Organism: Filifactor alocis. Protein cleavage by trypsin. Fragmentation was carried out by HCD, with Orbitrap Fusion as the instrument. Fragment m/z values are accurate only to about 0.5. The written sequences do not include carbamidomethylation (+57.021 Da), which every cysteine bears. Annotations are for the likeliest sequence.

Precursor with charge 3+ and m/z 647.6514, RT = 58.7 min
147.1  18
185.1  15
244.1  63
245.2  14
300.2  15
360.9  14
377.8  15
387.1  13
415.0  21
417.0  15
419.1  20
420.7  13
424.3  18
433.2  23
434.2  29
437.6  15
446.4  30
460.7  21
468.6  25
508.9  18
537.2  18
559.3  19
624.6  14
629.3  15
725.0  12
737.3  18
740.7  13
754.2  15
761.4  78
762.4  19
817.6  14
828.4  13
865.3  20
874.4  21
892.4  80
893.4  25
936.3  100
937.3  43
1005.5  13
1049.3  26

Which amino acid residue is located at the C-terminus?
Residue: lysine (K).

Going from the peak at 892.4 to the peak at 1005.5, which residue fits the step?
Gap of 113.1 observed, consistent with residue mass 113.1 for leucine or isoleucine (L/I).

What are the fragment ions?
y1+ +K 147.1 | y2+ +P 244.1 | y5+ +DTV 559.3 | y7+ +TT 761.4 | y8+ +M 892.4 | y9+ +I 1005.5 | y15++ 828.4 | b5+ 537.2 | b7+ +AE 737.3 | b8+ +Q 865.3 | b8++ 433.2 | b9+ +A 936.3 | b9++ 468.6 | b10+ +I 1049.3 | y8-H2O+ 874.4 | y7+ isotope 762.4 | y8+ isotope 893.4 | b9+ isotope 937.3

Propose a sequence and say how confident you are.
DNGHIAEQAIMTTDTVPK
Probability: 0.99